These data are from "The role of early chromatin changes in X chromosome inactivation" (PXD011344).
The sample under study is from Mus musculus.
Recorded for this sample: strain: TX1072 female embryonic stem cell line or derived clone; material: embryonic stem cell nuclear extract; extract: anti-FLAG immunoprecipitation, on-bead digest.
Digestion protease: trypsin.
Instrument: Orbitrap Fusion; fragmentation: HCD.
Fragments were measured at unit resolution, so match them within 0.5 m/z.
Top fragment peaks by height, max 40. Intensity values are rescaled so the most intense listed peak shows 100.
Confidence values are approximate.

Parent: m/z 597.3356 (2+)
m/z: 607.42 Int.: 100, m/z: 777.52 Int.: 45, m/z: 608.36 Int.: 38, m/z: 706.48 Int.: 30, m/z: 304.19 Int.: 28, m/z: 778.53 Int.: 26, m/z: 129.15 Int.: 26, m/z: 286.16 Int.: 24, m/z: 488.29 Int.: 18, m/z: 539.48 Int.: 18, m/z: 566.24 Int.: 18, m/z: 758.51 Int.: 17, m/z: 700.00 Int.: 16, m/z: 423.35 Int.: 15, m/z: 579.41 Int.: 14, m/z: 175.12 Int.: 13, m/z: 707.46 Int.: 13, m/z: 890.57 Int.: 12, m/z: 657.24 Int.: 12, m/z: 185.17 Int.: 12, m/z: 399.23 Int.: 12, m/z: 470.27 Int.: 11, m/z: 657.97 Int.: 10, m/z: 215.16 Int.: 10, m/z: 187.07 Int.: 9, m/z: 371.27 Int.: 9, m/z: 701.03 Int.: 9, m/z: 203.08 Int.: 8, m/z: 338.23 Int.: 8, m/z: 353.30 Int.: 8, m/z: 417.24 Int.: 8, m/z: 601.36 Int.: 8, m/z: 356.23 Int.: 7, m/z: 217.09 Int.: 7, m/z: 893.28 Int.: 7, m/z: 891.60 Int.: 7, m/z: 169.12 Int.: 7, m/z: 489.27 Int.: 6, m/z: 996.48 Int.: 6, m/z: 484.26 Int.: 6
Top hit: SDTLAVPVHVR
ID confidence: 99%
Modifications: none
Calculated mass: 1192.6564 Da
Error: +0.2 ppm
Bonds covered: 5 of 10
Species: Mus musculus
Measured neutral mass: 1192.657 Da
Stretches of unproven order: S1-D2, P7-R11
Peak assignments:
ion	m/z
y1 or a2	175.12
b2-H2O	185.17
b2	203.08
b3-H2O	286.16
b3	304.19
b4-H2O	399.23
b4	417.24
b5-H2O	470.27
b5	488.29
b5 M+1	489.27
y5	607.42
y5 M+1	608.36
y6	706.48
y6 M+1	707.46
y7	777.52
y7 M+1	778.53
y8	890.57
y8 M+1	891.60